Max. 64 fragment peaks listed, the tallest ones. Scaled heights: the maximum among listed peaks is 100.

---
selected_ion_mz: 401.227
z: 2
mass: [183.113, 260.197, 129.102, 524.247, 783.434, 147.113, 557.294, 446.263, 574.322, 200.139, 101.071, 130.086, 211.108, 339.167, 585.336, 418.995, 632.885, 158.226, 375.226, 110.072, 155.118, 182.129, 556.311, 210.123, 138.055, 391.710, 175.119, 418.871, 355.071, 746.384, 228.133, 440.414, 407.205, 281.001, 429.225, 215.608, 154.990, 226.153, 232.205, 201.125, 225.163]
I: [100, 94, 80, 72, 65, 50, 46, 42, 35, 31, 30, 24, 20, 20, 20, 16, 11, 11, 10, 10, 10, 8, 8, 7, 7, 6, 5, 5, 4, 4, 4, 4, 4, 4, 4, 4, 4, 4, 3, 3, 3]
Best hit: QVQADLK
Match probability: 99%
Mods: none
Theoretical neutral mass: 800.4392 Da
Intensity explained: 64%
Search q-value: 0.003
Source protein: Cell division protein DamX (damX, Q8X826)
Residues: 422-428
Protein's organism: Escherichia coli
Neutral mass: 800.439 Da
Residues whose order the peaks leave open: Q1-V2
Marked peaks: {"101.071": "a1+", "129.102": "y1-H2O+", "130.086": "y1-NH3+", "147.113": "y1+", "200.139": "a2+", "210.123": "b2-H2O+", "211.108": "b2-NH3+", "228.133": "b2+", "260.197": "y2+", "339.167": "b3-NH3+", "375.226": "y3+", "446.263": "y4+", "524.247": "b5-H2O+", "556.311": "y5-H2O+", "557.294": "y5-NH3+", "574.322": "y5+"}

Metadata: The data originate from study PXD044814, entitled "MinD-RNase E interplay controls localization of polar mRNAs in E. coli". Sample species: Escherichia coli. Experimental condition: strain: chi1488 (minicell-producing); material: minicells (cell poles); extract: anti-GFP pull-down of MS2-GFP-bound RNA, on-bead tryptic digest. Cleavage enzyme: trypsin. Instrument for these spectra: Q Exactive Plus. Where isotope peaks gave a fragment's charge, it was converted to its singly charged m/z.